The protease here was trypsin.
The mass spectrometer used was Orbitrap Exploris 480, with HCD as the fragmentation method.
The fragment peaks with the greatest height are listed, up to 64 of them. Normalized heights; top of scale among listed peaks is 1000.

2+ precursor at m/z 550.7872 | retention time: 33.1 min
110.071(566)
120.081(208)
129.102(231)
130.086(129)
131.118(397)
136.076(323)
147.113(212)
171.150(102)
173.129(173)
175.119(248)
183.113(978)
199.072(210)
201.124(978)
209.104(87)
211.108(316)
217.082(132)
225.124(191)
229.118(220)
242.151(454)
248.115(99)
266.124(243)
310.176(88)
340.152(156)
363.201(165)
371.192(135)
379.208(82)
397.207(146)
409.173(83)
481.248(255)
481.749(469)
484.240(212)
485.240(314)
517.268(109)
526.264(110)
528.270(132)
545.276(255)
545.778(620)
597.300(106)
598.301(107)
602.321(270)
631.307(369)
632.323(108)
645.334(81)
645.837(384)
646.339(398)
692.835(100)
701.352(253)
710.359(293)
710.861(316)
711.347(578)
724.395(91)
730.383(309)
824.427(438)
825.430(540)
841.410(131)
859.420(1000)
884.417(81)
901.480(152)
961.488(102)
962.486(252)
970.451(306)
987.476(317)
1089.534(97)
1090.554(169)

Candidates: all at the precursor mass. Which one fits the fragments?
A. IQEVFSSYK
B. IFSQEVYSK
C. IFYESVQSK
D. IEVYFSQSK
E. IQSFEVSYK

Option A, IQEVFSSYK. How many b and y ions does each candidate match? 10 for A, 3 for B, 2 for C, 3 for D and 6 for E.

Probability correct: 0.99
What each peak is: 859.420 y7, 242.151 b2, 631.307 y5, 136.076 imm. Y, 987.476 y8, 485.240 y8-H2O++, 730.383 y6, 970.451 y8-NH3, 129.102 y1-H2O, 484.240 y4, 147.113 y1, 120.081 imm. F, 225.124 b2-NH3, 397.207 y3, 371.192 b3, 841.410 y7-H2O, 130.086 y1-NH3, 310.176 y2
Likely co-fragmented peptide: EVESIGAHLNAYSTR/3 at m/z 549.61, with 175.119 y1, 229.118 b2, 363.201 y3, 526.264 y4, 597.300 y5, 711.347 y6, 824.427 y7, 961.488 y8